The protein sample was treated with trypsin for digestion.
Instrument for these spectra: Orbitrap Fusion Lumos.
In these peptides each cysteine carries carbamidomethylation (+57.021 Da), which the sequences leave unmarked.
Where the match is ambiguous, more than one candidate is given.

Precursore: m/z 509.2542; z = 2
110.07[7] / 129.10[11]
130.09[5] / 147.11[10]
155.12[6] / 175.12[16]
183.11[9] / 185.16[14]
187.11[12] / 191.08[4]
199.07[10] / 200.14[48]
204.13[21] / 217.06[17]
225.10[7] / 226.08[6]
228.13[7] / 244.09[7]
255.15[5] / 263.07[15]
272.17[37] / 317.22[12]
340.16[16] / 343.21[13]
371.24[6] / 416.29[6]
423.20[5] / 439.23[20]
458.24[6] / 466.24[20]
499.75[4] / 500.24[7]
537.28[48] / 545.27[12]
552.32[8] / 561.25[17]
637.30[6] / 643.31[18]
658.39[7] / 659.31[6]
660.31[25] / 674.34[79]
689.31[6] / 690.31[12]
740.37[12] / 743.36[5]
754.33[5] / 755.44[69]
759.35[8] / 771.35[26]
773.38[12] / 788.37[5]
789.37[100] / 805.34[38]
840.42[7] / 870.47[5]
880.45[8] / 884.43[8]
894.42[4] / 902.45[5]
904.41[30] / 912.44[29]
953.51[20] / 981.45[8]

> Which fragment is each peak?
129.10 → y1-H2O
130.09 → y1-NH3
147.11 → y1
187.11 → y2-NH3
199.07 → b2-CH4SO
204.13 → y2
263.07 → b2
317.22 → y3
416.29 → y4
637.30 → b6-CH4SO
658.39 → y6
755.44 → y7
870.47 → y8

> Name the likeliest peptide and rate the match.
M(ox)DPNQVIGK
Posterior probability: 99%
Lower-ranked matches: -

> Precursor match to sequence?
Referenced to the computed m/z of 509.2553, the error is -2.2 ppm.

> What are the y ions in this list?
y1, y2, y3, y4, y6, y7 and y8.